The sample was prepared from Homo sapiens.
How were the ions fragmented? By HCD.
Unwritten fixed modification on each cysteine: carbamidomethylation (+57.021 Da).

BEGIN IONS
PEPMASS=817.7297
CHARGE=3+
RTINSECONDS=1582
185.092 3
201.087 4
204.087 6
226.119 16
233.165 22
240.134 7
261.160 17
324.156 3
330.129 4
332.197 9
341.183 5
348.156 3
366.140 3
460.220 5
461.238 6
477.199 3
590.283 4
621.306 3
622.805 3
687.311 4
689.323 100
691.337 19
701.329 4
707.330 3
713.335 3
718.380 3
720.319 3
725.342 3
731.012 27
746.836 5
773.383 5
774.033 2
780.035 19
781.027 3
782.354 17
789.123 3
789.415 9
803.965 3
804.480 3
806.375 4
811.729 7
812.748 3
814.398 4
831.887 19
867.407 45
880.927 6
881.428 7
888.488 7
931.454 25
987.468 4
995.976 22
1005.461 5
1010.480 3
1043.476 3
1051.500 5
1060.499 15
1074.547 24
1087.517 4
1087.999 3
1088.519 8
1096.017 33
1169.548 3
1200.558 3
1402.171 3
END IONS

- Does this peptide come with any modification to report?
  No, none to report.

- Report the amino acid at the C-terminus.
  Aspartate, i.e. D.

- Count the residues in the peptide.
  23 residues in total.

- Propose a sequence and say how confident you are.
  LFAEEKAVADTRDQADGSRASVD, very high

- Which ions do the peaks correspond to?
  201.087 [internal AE], 233.165 [a2], 261.160 [b2], 330.129 [internal AEE], 332.197 [b3], 348.156 [internal FAE], 461.238 [b4], 477.199 [internal FAEE], 590.283 [b5], 689.323 [y13(2+)], 691.337 [y7], 707.330 [y20(3+)], 718.380 [b6], 731.012 [y21(3+)], 746.836 [y14(2+)], 780.035 [y22(3+)], 782.354 [y15(2+)], 789.415 [b7], 811.729 [precursor-H2O(3+)], 831.887 [y16(2+)], 867.407 [y17(2+)], 880.927 [b16(2+)], 881.428 [b16(2+)+i], 888.488 [b8], 931.454 [y18(2+)], 995.976 [y19(2+)], 1005.461 [y10], 1051.500 [y20-H2O(2+)], 1060.499 [y20(2+)], 1074.547 [b10], 1096.017 [y21(2+)], 1169.548 [y22(2+)]